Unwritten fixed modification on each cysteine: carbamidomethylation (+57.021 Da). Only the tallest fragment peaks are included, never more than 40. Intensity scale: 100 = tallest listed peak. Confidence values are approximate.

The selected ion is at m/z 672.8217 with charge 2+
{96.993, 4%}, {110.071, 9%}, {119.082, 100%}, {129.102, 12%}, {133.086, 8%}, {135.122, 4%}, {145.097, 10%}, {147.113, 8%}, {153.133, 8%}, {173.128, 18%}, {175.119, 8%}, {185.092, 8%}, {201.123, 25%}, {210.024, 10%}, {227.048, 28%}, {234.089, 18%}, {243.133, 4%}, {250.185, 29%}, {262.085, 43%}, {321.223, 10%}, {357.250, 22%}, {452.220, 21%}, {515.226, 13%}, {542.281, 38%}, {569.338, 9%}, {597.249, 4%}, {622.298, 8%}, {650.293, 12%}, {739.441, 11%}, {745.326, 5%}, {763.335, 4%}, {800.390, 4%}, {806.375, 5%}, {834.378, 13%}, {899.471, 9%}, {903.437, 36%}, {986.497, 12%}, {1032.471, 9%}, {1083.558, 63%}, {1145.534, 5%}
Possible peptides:
1. TCPSCGITFAPK[Label:13C(6)] (99%)
Mods: a heavy SILAC label on K12
Elemental formula: C51[13C]6H91N15O18S2
Share of listed intensity explained: 41%
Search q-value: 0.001
Protein match: Adenylate cyclase type 9 (Adcy9, P51830)
Protein positions: 629-640
Measured neutral mass: 1343.629 Da
Stretches of unproven order: G6-I7, T8-F9
Assignments:
| m/z | ion |
|---|---|
| 135.122 | y1-H2O |
| 153.133 | y1 |
| 234.089 | a2 |
| 250.185 | y2 |
| 262.085 | b2 |
| 321.223 | y3 |
| 515.226 | internal-PSCGI |
| 542.281 | y10++ |
| 569.338 | y5 |
| 622.298 | y11++ |
| 739.441 | y7 |
| 899.471 | y8 |
| 986.497 | y9 |
| 1083.558 | y10 |

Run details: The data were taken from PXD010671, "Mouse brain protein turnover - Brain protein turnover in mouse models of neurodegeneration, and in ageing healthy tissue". The sample was taken from Mus musculus. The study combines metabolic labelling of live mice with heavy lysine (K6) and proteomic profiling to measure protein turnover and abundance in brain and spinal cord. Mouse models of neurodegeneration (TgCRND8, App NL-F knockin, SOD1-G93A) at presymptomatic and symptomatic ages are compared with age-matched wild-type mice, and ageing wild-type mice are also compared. Experimental condition: medium: heavy lysine (13C6-lysine) diet. Cleaved with trypsin. The instrument in this experiment was Q Exactive; ions were fragmented by HCD.